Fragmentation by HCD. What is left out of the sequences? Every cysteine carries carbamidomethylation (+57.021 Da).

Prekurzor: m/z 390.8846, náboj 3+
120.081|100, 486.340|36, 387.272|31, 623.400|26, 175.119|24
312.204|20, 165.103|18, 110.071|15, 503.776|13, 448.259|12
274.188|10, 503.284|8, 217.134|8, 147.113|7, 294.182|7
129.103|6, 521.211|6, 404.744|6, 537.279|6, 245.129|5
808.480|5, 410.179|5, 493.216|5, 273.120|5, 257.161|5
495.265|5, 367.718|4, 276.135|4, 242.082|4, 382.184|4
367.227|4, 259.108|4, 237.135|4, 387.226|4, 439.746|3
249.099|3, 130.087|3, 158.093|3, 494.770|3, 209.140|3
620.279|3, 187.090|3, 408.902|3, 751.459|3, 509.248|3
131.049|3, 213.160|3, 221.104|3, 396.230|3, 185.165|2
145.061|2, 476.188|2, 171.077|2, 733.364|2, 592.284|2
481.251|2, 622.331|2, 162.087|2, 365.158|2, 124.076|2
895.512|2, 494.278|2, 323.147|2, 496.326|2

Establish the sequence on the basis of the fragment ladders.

The precursor is at m/z 390.8846, its charge is 3+, and its neutral mass is 1169.632 Da.

y series, C-terminal residue first, counted from water plus a proton (19.018):
y1 175.119: +156.101 = R
y2 274.188: +99.069 = V
y3 387.272: +113.084 = L/I
y4 486.340: +99.068 = V
y5 623.400: +137.060 = H
y6 751.459: +128.059 = Q
y7 808.480: +57.021 = G
y8 895.512: +87.032 = S
Step from the final y ion to the whole peptide (MH+): 275.13 = a mass that would fit F + Q, or K + M(+15.99)

The steps fix [275.13]SGQHVLVR, where a mass stands for residues that they leave open. I and L are not distinguished.

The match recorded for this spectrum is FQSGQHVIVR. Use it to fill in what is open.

275.13: FQ, 275.127 by calculation
Total: 1169.631 Da calculated, 1169.632 Da from the precursor.

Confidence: very high, 99%
Explained peaks: 110.071 = H immonium; 120.081 = F immonium; 145.061 = internal SG; 158.093 = y1-NH3+; 175.119 = y1+; 185.165 = internal VI-CO; 209.140 = internal HV-CO; 213.160 = internal VI; 237.135 = internal HV; 257.161 = y2-NH3+; 259.108 = b2-NH3+; 273.120 = internal QSG; 274.188 = y2+; 276.135 = b2+; 312.204 = y5++; 323.147 = internal GQH; 367.718 = y6-NH3++; 387.272 = y3+; 396.230 = y7-NH3++; 404.744 = y7++; 410.179 = internal SGQH; 439.746 = y8-NH3++; 448.259 = y8++; 486.340 = y4+; 503.284 = y9-H2O++; 503.776 = y9-NH3++; 623.400 = y5+; 751.459 = y6+; 808.480 = y7+; 895.512 = y8+